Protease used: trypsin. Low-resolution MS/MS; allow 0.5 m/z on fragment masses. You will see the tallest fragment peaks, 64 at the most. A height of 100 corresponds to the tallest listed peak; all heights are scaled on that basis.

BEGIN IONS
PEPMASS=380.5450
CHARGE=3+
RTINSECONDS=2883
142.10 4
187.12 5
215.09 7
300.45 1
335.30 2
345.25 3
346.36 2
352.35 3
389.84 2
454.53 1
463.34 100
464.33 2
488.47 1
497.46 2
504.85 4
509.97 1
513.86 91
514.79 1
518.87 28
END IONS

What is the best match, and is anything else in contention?
ITFNFRVDK
Estimated probability: 0.99
Runners-up: nothing close

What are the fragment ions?
187.12 a2
215.09 b2
389.84 y6++
463.34 y7++
504.85 y8-H2O++
513.86 y8++